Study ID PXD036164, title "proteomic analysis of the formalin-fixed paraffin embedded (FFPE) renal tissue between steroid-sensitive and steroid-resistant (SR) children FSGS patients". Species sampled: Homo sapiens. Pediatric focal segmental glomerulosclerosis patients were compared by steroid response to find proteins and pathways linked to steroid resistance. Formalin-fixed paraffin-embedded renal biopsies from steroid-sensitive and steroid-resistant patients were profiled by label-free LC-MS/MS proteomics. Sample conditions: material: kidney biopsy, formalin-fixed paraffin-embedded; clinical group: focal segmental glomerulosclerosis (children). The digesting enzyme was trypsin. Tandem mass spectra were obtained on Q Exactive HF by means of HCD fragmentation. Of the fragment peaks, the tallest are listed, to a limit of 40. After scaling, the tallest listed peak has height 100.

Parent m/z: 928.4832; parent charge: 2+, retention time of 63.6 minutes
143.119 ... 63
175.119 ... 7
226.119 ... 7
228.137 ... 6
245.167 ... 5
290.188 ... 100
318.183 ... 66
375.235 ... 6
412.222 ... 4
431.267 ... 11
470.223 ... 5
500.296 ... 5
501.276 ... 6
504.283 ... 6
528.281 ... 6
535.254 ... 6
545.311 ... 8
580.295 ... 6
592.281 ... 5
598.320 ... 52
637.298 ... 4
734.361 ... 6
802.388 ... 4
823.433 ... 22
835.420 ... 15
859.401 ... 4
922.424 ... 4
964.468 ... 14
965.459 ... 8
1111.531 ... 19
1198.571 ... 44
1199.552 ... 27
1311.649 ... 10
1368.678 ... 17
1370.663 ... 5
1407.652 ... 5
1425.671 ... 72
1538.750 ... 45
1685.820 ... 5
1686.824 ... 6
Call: (cam)-LFIGGLSFETTEESLR - 0.80; else other - 0.20
Fragment matches:
143.119 → a1
175.119 → y1
228.137 → internal IGG
290.188 → a2
318.183 → b2
375.235 → y3
431.267 → b3
504.283 → y4
545.311 → b5
734.361 → y6
835.420 → y7
964.468 → y8
1111.531 → y9
1198.571 → y10
1311.649 → y11
1368.678 → y12
1407.652 → y13-H2O
1425.671 → y13
1538.750 → y14
1685.820 → y15
1686.824 → y15 isotope